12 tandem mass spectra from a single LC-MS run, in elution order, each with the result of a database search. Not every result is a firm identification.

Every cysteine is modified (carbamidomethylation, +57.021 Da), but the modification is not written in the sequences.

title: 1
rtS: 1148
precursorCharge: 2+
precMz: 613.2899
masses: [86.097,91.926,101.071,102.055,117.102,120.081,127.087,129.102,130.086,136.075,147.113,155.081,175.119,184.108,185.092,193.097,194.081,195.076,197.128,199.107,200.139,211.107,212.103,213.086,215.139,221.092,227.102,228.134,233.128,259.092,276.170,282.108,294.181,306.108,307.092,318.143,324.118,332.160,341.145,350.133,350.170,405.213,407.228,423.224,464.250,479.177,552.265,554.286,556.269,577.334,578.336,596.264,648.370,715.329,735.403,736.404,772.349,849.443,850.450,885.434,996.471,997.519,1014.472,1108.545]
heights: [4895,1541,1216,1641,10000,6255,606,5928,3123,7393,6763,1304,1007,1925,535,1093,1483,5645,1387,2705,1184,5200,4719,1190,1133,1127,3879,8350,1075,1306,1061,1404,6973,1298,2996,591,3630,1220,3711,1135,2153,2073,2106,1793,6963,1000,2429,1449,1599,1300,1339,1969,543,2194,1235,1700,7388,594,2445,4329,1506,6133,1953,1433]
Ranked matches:
  NPELGYEEFK, 99%
Calculated monoisotopic mass: 1224.5663 Da
Identified fragments: 147.113 (y_1), 294.181 (y_2), 423.224 (y_3), 552.265 (y_4), 715.329 (y_5), 772.349 (y_6), 885.434 (y_7), 1014.472 (y_8), 556.269 (y_9++), 212.103 (b_2), 341.145 (b_3), 129.102 (y_1-H2O), 130.086 (y_1-NH3), 276.170 (y_2-H2O), 405.213 (y_3-H2O), 996.471 (y_8-H2O), 195.076 (b_2-NH3), 324.118 (b_3-NH3), 184.108 (a_2), 193.097 (int. GY-CO), 199.107 (int. PE-CO), 221.092 (int. GY), 227.102 (int. PE), 259.092 (int. EE), 350.133 (int. GYE), 479.177 (int. GYEE), 86.097 (immonium L/I), 102.055 (immonium E), 120.081 (immonium F), 136.075 (immonium Y)

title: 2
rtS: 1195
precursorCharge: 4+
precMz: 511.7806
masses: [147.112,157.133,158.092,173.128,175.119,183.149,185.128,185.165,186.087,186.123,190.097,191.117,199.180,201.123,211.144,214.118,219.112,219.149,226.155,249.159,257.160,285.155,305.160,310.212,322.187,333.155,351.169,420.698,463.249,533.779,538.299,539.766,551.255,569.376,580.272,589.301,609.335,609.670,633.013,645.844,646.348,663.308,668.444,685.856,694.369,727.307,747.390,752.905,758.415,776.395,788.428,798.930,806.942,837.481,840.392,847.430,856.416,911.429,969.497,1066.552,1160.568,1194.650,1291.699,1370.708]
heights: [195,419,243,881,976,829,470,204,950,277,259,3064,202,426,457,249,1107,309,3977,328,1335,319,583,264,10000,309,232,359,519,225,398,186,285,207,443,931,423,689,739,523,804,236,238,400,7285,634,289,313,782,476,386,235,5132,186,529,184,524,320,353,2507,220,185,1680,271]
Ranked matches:
  FAGGVPKPIVLREENN(deam)FR, 98%
Calculated monoisotopic mass: 2043.0902 Da
Identified fragments: 175.119 (y_1), 322.187 (y_2), 551.255 (y_4), 539.766 (y_8++), 589.301 (y_9++), 645.844 (y_10++), 694.369 (y_11++), 463.249 (y_11+++), 758.415 (y_12++), 806.942 (y_13++), 538.299 (y_13+++), 609.335 (y_16+++), 633.013 (y_17+++), 219.112 (b_2), 333.155 (b_4), 158.092 (y_1-NH3), 305.160 (y_2-NH3), 1160.568 (y_9-NH3), 1370.708 (y_11-NH3), 685.856 (y_11-NH3++), 191.117 (a_2), 183.149 (int. PI-CO), 186.087 (int. AGG), 211.144 (int. PI), 214.118 (int. GGV), 226.155 (int. PK), 285.155 (int. AGGV), 310.212 (int. PIV), 609.670 (y_16+++ isotope), 646.348 (y_10++ isotope)

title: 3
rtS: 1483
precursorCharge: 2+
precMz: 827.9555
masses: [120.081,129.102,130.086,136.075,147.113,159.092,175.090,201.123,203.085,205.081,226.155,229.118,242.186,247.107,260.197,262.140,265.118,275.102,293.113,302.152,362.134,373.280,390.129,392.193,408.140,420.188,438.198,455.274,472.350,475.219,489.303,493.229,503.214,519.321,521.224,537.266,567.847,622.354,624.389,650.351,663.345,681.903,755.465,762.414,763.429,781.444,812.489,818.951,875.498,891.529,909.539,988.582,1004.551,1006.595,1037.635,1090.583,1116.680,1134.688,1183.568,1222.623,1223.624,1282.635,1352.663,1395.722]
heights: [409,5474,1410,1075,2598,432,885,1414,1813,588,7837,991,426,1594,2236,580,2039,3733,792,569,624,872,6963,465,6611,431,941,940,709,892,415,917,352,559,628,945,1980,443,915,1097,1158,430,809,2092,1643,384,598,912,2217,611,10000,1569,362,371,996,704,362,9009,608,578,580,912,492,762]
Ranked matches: no peptide assigned

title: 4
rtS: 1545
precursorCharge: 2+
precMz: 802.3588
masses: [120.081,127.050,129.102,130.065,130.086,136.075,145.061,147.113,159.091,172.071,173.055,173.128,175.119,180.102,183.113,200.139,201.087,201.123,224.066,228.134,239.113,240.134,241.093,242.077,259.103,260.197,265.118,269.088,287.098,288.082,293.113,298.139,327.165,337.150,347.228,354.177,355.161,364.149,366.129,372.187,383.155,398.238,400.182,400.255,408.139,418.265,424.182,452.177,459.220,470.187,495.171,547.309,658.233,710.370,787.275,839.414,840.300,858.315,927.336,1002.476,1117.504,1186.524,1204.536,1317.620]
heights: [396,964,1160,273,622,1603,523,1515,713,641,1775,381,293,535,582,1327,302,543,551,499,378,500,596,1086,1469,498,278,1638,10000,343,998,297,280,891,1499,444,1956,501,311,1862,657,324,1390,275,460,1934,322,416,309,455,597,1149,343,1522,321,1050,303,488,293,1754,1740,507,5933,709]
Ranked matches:
  N(deam)GNISDYEYEASIK, 90%
  NGN(deam)ISDYEYEASIK, 10%
Calculated monoisotopic mass: 1602.7049 Da
Identified fragments for the leading candidate: 147.113 (y_1), 260.197 (y_2), 347.228 (y_3), 418.265 (y_4), 547.309 (y_5), 710.370 (y_6), 839.414 (y_7), 1002.476 (y_8), 1117.504 (y_9), 1204.536 (y_10), 1317.620 (y_11), 173.055 (b_2), 287.098 (b_3), 400.182 (b_4), 129.102 (y_1-H2O), 130.086 (y_1-NH3), 400.255 (y_4-H2O), 1186.524 (y_10-H2O), 269.088 (b_3-H2O), 383.155 (b_4-NH3), 470.187 (b_5-NH3), 145.061 (a_2), 259.103 (a_3), 372.187 (a_4), 172.071 (int. GN), 173.128 (int. IS-CO), 183.113 (int. IS-H2O), 200.139 (int. NI-CO), 201.087 (int. EA), 201.123 (int. IS), 228.134 (int. NI), 265.118 (int. YE-CO), 293.113 (int. YE), 364.149 (int. YEA), 366.129 (int. SDY), 408.139 (int. DYE), 495.171 (int. SDYE), 136.075 (immonium Y)

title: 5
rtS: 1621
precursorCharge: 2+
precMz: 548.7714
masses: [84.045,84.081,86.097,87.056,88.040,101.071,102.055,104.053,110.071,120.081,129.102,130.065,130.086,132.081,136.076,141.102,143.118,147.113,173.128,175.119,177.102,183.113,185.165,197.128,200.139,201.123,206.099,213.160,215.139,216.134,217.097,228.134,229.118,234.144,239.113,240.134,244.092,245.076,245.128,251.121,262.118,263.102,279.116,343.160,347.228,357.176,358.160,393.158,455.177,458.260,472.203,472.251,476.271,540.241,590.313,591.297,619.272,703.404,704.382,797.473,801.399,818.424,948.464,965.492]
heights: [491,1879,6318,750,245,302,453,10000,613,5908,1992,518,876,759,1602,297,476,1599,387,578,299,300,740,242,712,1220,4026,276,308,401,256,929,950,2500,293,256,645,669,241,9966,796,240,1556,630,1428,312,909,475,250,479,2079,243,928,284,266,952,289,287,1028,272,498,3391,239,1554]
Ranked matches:
  MFNLN(deam)EISK, 99%
Calculated monoisotopic mass: 1095.5270 Da
Identified fragments: 147.113 (y_1), 234.144 (y_2), 347.228 (y_3), 476.271 (y_4), 591.297 (y_5), 704.382 (y_6), 818.424 (y_7), 965.492 (y_8), 279.116 (b_2), 393.158 (b_3), 129.102 (y_1-H2O), 130.086 (y_1-NH3), 216.134 (y_2-H2O), 458.260 (y_4-H2O), 801.399 (y_7-NH3), 948.464 (y_8-NH3), 251.121 (a_2), 173.128 (int. IS-CO), 183.113 (int. IS-H2O), 200.139 (int. NL-CO), 201.123 (int. IS), 228.134 (int. NL), 229.118 (int. LN(deam)), 245.076 (int. N(deam)E), 262.118 (int. FN), 343.160 (int. NLN(deam)), 358.160 (int. LN(deam)E), 472.203 (int. NLN(deam)E), 84.045 (immonium E-H2O), 84.081 (immonium K-NH3), 86.097 (immonium L/I), 87.056 (immonium N), 102.055 (immonium E), 104.053 (immonium M), 120.081 (immonium F)

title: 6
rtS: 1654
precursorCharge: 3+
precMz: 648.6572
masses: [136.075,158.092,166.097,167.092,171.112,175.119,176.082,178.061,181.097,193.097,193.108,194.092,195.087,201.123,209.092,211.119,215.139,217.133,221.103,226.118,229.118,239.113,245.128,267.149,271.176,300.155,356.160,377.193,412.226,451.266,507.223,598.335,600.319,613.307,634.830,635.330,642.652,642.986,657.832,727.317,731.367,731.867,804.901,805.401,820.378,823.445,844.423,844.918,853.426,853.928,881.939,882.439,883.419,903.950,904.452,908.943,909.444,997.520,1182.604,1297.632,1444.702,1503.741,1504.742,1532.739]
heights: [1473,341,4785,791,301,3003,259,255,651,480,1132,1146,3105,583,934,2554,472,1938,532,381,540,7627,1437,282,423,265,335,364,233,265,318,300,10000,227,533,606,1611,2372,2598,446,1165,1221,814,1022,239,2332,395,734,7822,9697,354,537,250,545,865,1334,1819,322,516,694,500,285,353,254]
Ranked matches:
  HTPFFN(deam)GYRPQFYIR, 99%
Calculated monoisotopic mass: 1942.9479 Da
Identified fragments: 175.119 (y_1), 451.266 (y_3), 598.335 (y_4), 823.445 (y_6), 412.226 (y_6++), 600.319 (y_9++), 657.832 (y_10++), 731.367 (y_11++), 804.901 (y_12++), 853.426 (y_13++), 903.950 (y_14++), 239.113 (b_2), 158.092 (y_1-NH3), 271.176 (y_2-NH3), 1182.604 (y_9-NH3), 1297.632 (y_10-NH3), 1444.702 (y_11-NH3), 844.918 (y_13-NH3++), 221.103 (b_2-H2O), 727.317 (b_6-H2O), 211.119 (a_2), 642.652 (parent-H2O+++), 642.986 (parent-NH3+++), 217.133 (int. PF-CO), 226.118 (int. PQ), 245.128 (int. PF), 377.193 (int. GYR), 507.223 (int. PFFN(deam)), 136.075 (immonium Y), 731.867 (y_11++ isotope), 805.401 (y_12++ isotope), 853.928 (y_13++ isotope), 904.452 (y_14++ isotope)

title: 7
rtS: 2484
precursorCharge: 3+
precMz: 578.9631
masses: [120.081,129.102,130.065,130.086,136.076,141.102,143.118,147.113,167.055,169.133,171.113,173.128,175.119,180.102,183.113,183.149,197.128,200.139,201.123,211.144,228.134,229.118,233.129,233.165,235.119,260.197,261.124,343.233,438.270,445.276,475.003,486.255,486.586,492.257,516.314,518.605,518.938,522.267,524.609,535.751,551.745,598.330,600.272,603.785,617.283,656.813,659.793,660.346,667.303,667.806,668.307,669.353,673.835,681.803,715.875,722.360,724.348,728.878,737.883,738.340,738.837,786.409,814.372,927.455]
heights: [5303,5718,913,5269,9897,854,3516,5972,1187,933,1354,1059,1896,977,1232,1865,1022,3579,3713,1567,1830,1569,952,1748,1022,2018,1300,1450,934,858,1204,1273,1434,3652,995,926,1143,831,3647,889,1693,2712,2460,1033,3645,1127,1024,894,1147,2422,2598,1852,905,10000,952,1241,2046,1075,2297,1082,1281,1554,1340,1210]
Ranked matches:
  YPHLNVQTLEELLK with a calcium ion in place of two protons (+37.947 Da) (unlocalised), 90%
Identified fragments: 147.113 (y_1), 260.197 (y_2), 669.353 (y_11++), 737.883 (y_12++), 492.257 (y_12+++), 786.409 (y_13++), 524.609 (y_13+++), 261.124 (b_2), 617.283 (b_10++), 681.803 (b_11++), 738.340 (b_12++), 129.102 (y_1-H2O), 130.086 (y_1-NH3), 660.346 (y_11-H2O++), 728.878 (y_12-H2O++), 233.129 (a_2), 136.076 (immonium Y), 738.837 (b_12++ isotope)

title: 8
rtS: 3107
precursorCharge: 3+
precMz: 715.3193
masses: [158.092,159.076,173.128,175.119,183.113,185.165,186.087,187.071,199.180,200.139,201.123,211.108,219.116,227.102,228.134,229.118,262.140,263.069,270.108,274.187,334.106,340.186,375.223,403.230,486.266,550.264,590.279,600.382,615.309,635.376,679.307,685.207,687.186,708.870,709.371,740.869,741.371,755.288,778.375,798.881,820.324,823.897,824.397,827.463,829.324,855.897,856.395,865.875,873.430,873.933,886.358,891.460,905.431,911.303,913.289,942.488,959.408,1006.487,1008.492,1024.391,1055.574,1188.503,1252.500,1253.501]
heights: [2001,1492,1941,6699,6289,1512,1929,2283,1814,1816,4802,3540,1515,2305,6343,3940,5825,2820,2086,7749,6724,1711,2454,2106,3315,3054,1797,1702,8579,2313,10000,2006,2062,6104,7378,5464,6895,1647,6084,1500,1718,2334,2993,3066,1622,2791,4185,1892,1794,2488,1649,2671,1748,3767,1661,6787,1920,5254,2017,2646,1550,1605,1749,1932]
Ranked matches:
  LNADTVTSDEFYDFLIDK with a calcium ion in place of two protons (+37.947 Da) (unlocalised), 40%
Identified fragments: 262.140 (y_2), 375.223 (y_3), 635.376 (y_5), 865.875 (y_14++), 228.134 (b_2), 211.108 (b_2-NH3), 200.139 (a_2)

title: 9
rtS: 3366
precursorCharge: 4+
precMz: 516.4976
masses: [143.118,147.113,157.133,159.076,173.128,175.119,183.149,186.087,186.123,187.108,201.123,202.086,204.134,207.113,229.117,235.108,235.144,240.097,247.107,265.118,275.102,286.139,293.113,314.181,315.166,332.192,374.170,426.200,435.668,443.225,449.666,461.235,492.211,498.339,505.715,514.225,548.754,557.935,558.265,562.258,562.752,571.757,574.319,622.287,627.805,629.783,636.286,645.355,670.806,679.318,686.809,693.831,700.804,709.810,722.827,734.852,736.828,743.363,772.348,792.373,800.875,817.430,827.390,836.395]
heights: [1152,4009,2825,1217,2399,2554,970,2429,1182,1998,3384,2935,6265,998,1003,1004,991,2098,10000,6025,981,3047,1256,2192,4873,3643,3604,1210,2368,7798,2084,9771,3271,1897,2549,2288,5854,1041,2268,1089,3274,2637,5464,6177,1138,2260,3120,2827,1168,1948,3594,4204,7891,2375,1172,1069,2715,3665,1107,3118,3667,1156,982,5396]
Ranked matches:
  EYVADVNSIIFEAIEQGK with a calcium ion in place of two protons (+37.947 Da) (unlocalised), 90%
Identified fragments: 147.113 (y_1), 204.134 (y_2), 332.192 (y_3), 461.235 (y_4), 574.319 (y_5), 645.355 (y_6), 693.831 (y_12++), 743.363 (y_13++), 800.875 (y_14++), 836.395 (y_15++), 293.113 (b_2), 186.123 (y_2-H2O), 187.108 (y_2-NH3), 314.181 (y_3-H2O), 315.166 (y_3-NH3), 443.225 (y_4-H2O), 627.805 (y_11-H2O++), 734.852 (y_13-NH3++), 792.373 (y_14-NH3++), 827.390 (y_15-H2O++), 275.102 (b_2-H2O), 374.170 (b_3-H2O), 265.118 (a_2), 173.128 (int. SI-CO), 186.087 (int. QG), 201.123 (int. SI), 286.139 (int. VAD)

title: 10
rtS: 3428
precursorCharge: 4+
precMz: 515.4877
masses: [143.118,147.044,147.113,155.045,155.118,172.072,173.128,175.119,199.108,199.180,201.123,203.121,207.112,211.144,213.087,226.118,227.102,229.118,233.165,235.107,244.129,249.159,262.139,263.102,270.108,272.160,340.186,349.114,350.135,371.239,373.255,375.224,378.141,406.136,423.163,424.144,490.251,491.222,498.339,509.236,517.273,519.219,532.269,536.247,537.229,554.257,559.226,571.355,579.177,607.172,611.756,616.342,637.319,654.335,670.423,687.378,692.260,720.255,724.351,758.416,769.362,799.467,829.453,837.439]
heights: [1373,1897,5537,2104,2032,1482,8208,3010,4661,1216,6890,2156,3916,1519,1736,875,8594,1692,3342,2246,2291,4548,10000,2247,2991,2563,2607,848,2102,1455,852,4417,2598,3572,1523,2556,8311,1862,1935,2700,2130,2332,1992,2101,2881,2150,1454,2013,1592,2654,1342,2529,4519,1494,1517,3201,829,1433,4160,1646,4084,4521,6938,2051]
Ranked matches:
  GNGPDLIYLPELSFDIDK and an iron(III) ion in place of three protons (+52.911 Da), position not fixed by the fragments, 90%
Identified fragments: 147.113 (y_1), 262.139 (y_2), 375.224 (y_3), 490.251 (y_4), 637.319 (y_5), 724.351 (y_6), 837.439 (y_7), 532.269 (y_9++), 172.072 (b_2), 607.172 (b_6), 720.255 (b_7), 244.129 (y_2-H2O), 155.045 (b_2-NH3), 579.177 (a_6), 692.260 (a_7), 340.186 (int. LPE), 350.135 (int. SFD)

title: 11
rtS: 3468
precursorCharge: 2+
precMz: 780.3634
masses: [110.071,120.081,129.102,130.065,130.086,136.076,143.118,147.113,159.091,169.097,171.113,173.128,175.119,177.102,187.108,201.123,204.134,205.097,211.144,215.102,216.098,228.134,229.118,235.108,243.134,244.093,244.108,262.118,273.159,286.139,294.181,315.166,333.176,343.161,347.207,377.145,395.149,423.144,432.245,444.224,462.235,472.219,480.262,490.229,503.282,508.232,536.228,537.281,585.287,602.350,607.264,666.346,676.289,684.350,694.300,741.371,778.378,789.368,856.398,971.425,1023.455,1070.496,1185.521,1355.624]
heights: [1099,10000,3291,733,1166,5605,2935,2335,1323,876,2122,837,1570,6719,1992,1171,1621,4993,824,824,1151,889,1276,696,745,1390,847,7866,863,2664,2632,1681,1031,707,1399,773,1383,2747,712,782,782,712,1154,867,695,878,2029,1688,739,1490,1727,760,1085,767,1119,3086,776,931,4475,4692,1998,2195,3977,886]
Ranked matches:
  GFGLDVDN(deam)GFGWFK, 99%
Calculated monoisotopic mass: 1558.7092 Da
Identified fragments: 147.113 (y_1), 294.181 (y_2), 480.262 (y_3), 537.281 (y_4), 684.350 (y_5), 741.371 (y_6), 856.398 (y_7), 971.425 (y_8), 1070.496 (y_9), 1185.521 (y_10), 1355.624 (y_12), 205.097 (b_2), 262.118 (b_3), 490.229 (b_5), 129.102 (y_1-H2O), 130.086 (y_1-NH3), 244.108 (b_3-H2O), 472.219 (b_5-H2O), 177.102 (a_2), 462.235 (a_5), 143.118 (int. GL-CO), 171.113 (int. GL), 187.108 (int. DV-CO), 201.123 (int. LD-CO), 215.102 (int. DV), 229.118 (int. LD), 286.139 (int. GLD), 377.145 (int. N(deam)GFG), 120.081 (immonium F), 159.091 (immonium W)

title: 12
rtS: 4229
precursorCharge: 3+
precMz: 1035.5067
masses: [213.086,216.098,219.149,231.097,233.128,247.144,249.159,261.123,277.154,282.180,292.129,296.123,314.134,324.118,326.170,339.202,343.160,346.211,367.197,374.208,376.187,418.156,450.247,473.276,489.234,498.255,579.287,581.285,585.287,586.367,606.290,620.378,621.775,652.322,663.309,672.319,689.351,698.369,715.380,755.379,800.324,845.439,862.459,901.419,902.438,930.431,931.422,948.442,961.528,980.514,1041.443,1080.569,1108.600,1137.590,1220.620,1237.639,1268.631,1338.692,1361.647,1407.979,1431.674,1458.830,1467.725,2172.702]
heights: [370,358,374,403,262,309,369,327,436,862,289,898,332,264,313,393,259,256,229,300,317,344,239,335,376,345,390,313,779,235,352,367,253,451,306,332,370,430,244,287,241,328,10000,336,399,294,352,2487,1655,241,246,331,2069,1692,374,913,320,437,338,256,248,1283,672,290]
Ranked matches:
  DAVGSYQNLPDTVYLETEFVPIAMFQR isolated at M+1, 90%
Calculated monoisotopic mass: 3102.5008 Da
Identified fragments: 450.247 (y_3), 581.285 (y_4), 652.322 (y_5), 862.459 (y_7), 961.528 (y_8), 1108.600 (y_9), 1237.639 (y_10), 1338.692 (y_11), 1467.725 (y_12), 343.160 (b_4), 948.442 (b_9), 845.439 (y_7-NH3), 1220.620 (y_10-NH3), 930.431 (b_9-H2O), 931.422 (b_9-NH3), 213.086 (int. PD), 219.149 (int. FV-CO), 231.097 (int. ET), 247.144 (int. FV), 249.159 (int. YL-CO), 277.154 (int. YL), 282.180 (int. PIA), 292.129 (int. YQ), 296.123 (int. PDT-H2O), 314.134 (int. PDT), 326.170 (int. LPD), 376.187 (int. EFV), 689.351 (int. PDTVYL)

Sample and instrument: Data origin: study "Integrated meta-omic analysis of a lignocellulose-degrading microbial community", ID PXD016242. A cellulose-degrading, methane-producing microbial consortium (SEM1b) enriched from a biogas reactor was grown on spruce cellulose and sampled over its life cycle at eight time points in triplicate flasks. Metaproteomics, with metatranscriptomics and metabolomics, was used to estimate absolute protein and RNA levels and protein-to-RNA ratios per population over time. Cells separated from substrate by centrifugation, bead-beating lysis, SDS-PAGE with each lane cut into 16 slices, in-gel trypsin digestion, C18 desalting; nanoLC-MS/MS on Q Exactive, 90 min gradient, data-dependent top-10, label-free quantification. The sample: organism: SEM1b microbial consortium (Ruminiclostridium thermocellum, Coprothermobacter proteolyticus, Methanothermobacter thermautotrophicus and others); material: cells from culture; medium: spruce cellulose medium; time: 13 h. Protease: trypsin. Tandem mass spectra were obtained on Q Exactive by means of HCD fragmentation.